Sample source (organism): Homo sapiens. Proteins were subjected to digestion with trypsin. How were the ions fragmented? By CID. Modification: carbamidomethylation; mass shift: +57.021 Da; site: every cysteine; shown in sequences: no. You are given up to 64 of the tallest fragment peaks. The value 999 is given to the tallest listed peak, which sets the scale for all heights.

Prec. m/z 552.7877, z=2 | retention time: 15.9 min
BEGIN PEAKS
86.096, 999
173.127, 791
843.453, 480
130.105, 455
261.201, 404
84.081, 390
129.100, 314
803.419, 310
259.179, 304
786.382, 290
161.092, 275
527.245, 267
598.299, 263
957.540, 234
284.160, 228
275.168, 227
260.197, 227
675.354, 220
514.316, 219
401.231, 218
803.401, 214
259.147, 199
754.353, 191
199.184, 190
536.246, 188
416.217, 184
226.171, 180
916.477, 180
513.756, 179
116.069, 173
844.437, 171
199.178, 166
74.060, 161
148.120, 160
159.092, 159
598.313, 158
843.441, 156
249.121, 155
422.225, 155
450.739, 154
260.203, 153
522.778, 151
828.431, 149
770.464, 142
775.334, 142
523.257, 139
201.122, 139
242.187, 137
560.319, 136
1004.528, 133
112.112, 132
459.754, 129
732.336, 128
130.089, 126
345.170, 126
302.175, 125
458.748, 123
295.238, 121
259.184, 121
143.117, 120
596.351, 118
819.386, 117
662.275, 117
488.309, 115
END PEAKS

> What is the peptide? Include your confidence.
TSIQDWVQK
Match probability: 98%
Next best: nothing close

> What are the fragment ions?
74.060 a1 | 84.081 immonium K-NH3 | 86.096 immonium L/I | 130.089 y1-NH3 | 159.092 immonium W | 161.092 a2 | 275.168 y2 | 284.160 b3-H2O | 302.175 b3 | 458.748 y7^2 | 527.245 b5-H2O | 560.319 y4 | 675.354 y5 | 786.382 y6-NH3 | 803.401 y6 | 916.477 y7

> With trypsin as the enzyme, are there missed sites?
There are none.